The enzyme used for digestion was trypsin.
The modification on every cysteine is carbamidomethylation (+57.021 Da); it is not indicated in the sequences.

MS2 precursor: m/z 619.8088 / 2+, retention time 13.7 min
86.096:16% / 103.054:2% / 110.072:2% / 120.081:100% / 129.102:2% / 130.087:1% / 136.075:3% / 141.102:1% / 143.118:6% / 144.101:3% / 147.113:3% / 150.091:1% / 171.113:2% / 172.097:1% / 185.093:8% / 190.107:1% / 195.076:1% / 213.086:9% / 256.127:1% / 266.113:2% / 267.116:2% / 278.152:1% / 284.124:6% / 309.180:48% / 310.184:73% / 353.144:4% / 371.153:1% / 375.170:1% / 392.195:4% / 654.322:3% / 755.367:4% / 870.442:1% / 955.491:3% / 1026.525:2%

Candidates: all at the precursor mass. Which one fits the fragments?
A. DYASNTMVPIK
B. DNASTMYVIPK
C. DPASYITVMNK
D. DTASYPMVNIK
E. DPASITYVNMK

E, i.e. DPASITYVNMK. The b and y ions that match come to 1 for A, 1 for B, 7 for C, 1 for D and 10 for E.

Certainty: 0.99
Interpreted peaks: Imm-L/I (86.096), y1-H2O (129.102), y1-NH3 (130.087), Imm-Y (136.075), y1 (147.113), a2 (185.093), b2-H2O (195.076), b2 (213.086), a3 (256.127), b3-H2O (266.113), y2 (278.152), b3 (284.124), b4-H2O (353.144), b4 (371.153), y3-NH3 (375.170), y3 (392.195), y5 (654.322), y6 (755.367), y8 (955.491), y9 (1026.525)